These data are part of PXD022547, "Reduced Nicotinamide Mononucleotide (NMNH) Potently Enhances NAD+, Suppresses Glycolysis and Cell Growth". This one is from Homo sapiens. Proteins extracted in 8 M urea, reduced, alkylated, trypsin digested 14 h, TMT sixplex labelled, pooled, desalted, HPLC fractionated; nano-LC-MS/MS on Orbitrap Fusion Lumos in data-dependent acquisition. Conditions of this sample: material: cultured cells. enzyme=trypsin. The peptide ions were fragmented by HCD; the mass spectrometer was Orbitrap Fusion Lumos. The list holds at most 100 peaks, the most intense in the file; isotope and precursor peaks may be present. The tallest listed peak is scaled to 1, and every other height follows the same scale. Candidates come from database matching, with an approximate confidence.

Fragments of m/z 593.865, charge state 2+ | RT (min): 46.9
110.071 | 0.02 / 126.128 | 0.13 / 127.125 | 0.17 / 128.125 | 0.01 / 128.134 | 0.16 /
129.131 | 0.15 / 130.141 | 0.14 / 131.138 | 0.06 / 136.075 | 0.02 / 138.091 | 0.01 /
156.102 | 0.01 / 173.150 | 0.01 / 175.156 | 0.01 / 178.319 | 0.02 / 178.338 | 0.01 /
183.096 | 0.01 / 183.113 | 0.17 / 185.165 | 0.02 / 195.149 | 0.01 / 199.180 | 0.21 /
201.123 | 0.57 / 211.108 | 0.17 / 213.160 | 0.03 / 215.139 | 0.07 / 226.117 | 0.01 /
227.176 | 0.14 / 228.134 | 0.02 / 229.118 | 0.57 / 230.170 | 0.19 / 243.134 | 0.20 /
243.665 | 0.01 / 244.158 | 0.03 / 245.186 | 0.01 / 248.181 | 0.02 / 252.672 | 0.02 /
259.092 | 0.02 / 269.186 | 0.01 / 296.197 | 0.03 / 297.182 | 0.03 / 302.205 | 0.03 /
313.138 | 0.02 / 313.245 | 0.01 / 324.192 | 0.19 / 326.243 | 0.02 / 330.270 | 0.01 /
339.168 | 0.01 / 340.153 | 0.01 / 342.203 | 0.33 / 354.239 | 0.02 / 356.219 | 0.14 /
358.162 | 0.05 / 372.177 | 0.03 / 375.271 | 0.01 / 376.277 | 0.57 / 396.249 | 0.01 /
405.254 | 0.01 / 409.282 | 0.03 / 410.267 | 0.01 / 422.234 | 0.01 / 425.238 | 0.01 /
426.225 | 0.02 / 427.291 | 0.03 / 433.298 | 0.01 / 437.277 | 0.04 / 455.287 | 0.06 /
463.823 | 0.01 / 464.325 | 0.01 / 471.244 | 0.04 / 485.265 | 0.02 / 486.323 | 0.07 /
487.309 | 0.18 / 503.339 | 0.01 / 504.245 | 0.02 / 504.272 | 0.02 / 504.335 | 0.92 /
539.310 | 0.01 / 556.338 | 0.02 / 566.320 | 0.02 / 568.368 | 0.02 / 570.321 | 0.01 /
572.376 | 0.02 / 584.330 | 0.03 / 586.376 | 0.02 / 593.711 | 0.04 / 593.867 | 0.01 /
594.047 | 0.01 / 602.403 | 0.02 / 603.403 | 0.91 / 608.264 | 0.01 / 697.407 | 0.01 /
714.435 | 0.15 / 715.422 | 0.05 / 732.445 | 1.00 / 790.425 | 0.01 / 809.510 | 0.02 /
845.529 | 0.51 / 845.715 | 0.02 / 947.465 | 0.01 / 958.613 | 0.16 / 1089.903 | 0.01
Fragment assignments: y1 +K(+229.16) at 376.28, y2 +Q at 504.34, y3 +V at 603.40, y4 +E at 732.45, y5 +L at 845.53, y6 +L at 958.61, b2 +EV at 229.12, b3 +L at 342.20, b4 +L at 455.29, b5 +E at 584.33, y2-H2O at 486.32, y2-NH3 at 487.31, y3-NH3 at 586.38, y4-H2O at 714.44, y4-NH3 at 715.42, b2-H2O at 211.11, b3-H2O at 324.19, b4-H2O at 437.28, b5-H2O at 566.32, a2 at 201.12, a4 at 427.29, a5 at 556.34, precursor²⁺ at 593.87, int VL-CO at 185.17, int LL-CO at 199.18, int VL at 213.16, int LE-CO at 215.14, int LL at 227.18, int VQ at 228.13, int LE at 243.13, int VLL at 326.24, int LLE at 356.22, cleaved tag at 230.17, reporter ion at 126.13, reporter ion at 127.13, reporter ion at 128.13, reporter ion at 128.13, reporter ion at 129.13, reporter ion at 130.14, reporter ion at 131.14
Best hit: EVLLEVQK(+229.16) [99%]
Elemental formula: C51[13C]4H96N11[15N]O16
Calculated monoisotopic mass: 1185.7172 Da
Matched intensity: 88%
Cleavages seen: 6 of 7
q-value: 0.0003
Species: Homo sapiens
Precursor neutral mass: 1185.715 Da
Order not shown by the fragments: E1-V2